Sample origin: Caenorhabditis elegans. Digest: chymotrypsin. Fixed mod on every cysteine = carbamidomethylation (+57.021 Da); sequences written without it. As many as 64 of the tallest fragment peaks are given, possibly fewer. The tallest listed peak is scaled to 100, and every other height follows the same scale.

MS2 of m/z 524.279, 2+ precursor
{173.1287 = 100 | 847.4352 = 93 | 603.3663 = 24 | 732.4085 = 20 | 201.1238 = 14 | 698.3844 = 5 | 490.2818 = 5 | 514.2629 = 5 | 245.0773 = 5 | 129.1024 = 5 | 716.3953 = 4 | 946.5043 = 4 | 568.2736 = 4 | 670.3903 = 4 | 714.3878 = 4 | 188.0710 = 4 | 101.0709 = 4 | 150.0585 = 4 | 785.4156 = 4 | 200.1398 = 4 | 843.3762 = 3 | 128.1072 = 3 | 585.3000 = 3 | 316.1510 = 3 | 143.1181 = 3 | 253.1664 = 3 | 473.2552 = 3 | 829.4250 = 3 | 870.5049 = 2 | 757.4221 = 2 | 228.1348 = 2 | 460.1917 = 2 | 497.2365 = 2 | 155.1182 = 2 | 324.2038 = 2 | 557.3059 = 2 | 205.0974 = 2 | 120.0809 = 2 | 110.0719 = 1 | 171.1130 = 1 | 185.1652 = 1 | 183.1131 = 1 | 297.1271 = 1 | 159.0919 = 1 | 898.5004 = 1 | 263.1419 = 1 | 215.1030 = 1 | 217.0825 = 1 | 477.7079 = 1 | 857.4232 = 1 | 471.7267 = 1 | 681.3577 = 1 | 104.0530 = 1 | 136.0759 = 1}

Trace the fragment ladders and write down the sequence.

Precursor at m/z 524.279 and 2+, hence neutral mass 1046.543 Da.

y series, read from the C-terminus, beginning at water plus a proton (19.018):
y1 150.0585: +131.0407 = M
y2 263.1419: +113.0834 = L/I
y4 490.2818: +227.1399 = perhaps A + R, or L/I + N, or Q + V (order unknown)
y5 603.3663: +113.0845 = L/I
y6 732.4085: +129.0422 = E
y7 847.4352: +115.0267 = D
y8 946.5043: +99.0691 = V
Remaining mass between the last y ion and MH+: 101.05 = T

b ladder, read from the N-terminal end, beginning with a proton (1.007):
b2 201.1238: +200.1165 = perhaps L/I + S, or T + V (order unknown)
b3 316.1510: +115.0272 = D
b 785.4156: +469.2646 = an unresolved gap
b 898.5004: +113.0848 = L/I
Gap between the last b ion and the whole peptide (MH+, less water): 131.04 = M

That gives TVDEL{227.1399}LM; these steps do not settle the rest. Any L could be I.

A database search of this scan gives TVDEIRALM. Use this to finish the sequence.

RA weighs 227.138, for the gap of 227.1399.
Peptide mass: 1046.543 Da (calculated).

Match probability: 0.99
Annotated peaks:
* 104.05 = M immonium
* 150.06 = y1
* 173.13 = a2
* 183.11 = b2-18
* 201.12 = b2
* 215.10 = VD internal
* 217.08 = DE-28 internal
* 245.08 = DE internal
* 263.14 = y2
* 316.15 = b3
* 473.26 = y4-17
* 490.28 = y4
* 514.26 = DEIR internal
* 603.37 = y5
* 732.41 = y6
* 757.42 = a7
* 785.42 = b7
* 829.43 = y7-18
* 847.44 = y7
* 870.50 = a8
* 898.50 = b8
* 946.50 = y8